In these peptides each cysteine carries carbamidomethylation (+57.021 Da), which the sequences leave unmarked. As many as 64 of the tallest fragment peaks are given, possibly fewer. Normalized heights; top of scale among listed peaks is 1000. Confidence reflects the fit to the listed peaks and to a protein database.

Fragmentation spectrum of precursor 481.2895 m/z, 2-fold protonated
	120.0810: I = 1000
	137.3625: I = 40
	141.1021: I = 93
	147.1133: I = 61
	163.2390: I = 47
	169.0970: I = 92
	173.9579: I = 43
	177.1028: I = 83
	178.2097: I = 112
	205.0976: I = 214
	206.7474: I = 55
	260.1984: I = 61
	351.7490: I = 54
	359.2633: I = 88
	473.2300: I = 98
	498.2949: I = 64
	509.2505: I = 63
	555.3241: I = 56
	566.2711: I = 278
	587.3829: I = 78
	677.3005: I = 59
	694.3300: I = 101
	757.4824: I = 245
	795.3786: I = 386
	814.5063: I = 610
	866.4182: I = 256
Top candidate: FGGLLDVIK
P(correct): 50%
Close rivals: FGGLLDVLK (50%)
Peak annotations (best match): Imm-F = 120.0810; y8 = 814.5063; y7 = 757.4824; b2 = 205.0976; y3 = 359.2633; a2 = 177.1028; y5 = 587.3829; y1 = 147.1133; y2 = 260.1984

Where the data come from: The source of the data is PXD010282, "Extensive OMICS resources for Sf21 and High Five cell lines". Species in the dataset: Spodoptera frugiperda and Trichoplusia ni. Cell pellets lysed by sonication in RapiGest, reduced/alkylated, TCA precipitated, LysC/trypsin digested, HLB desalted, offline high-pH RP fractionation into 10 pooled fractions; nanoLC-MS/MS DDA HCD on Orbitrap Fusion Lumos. Conditions of this sample: strain: High Five; material: cells; extract: tryptic peptides, high pH reversed-phase prefractionated; method: MaxQuant Andromeda peak list, HCD FTMS. Protease: trypsin. The peak lists were processed by MaxQuant, which moves fragments of known charge to their 1+ m/z.